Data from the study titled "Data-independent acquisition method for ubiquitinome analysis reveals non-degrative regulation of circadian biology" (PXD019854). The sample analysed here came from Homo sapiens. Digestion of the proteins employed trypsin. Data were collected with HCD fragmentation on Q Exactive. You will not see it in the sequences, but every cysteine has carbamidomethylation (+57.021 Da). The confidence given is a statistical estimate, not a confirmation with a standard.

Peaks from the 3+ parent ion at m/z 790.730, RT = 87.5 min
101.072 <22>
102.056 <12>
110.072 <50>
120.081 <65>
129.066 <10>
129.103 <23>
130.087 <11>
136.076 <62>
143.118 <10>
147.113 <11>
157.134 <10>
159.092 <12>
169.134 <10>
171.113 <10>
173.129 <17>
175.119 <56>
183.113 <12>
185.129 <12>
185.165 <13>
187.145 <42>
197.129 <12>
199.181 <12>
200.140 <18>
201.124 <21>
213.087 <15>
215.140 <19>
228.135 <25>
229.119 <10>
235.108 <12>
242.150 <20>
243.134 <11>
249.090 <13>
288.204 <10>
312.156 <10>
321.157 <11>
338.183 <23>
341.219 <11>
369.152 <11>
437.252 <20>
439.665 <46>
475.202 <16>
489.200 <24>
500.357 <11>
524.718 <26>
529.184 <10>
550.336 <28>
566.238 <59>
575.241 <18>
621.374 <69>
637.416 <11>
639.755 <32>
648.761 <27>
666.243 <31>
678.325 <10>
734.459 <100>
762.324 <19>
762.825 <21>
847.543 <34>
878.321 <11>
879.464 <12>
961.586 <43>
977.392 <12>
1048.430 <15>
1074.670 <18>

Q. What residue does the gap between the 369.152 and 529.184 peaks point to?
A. The gap amounts to 160.032; the matching residue is cysteine (C) with carbamidomethylation at residue mass 160.031.

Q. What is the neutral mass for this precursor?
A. Subtract 1.00728 from the m/z and multiply the result by 3: 2369.168 Da.

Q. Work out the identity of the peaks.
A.
m/z 175.12: y1
m/z 338.18: y2
m/z 437.25: y3
m/z 550.34: y4
m/z 621.37: y5
m/z 734.46: y6
m/z 847.54: y7
m/z 961.59: y8
m/z 1074.67: y9
m/z 369.15: b4
m/z 529.18: b5
m/z 666.24: b6
m/z 878.32: b8
m/z 439.67: b8(2+)
m/z 977.39: b9
m/z 489.20: b9(2+)
m/z 1048.43: b10
m/z 524.72: b10(2+)
m/z 575.24: b11(2+)
m/z 648.76: b12(2+)
m/z 762.32: b14(2+)
m/z 321.16: y2-NH3
m/z 566.24: b11-H2O(2+)
m/z 639.76: b12-H2O(2+)
m/z 143.12: VA-CO internal
m/z 157.13: LA-CO internal
m/z 171.11: VA internal
m/z 185.13: LA internal
m/z 200.14: LN-CO internal
m/z 213.09: PD internal
m/z 228.14: LN internal
m/z 249.09: TM(ox) internal
m/z 312.16: PDV internal
m/z 341.22: LNI internal
m/z 110.07: immonium H
m/z 136.08: immonium Y
m/z 762.83: b14(2+) iso1

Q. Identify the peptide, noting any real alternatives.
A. SSGHCHPDVATM(ox)LNILALVYR
Estimated confidence: confident
Other candidates: -

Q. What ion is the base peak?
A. The ion y6 gives the peak at m/z 734.459; it corresponds to the last 6 residues (LALVYR), charge 1+.

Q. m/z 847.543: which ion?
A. The signal at m/z 847.543 corresponds to y7, namely the last 7 residues (ILALVYR), charge 1+.

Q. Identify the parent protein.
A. Kinesin light chain 3 (KLC3, Q6P597), residues 240 to 260.

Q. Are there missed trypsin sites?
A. Missed sites: 0.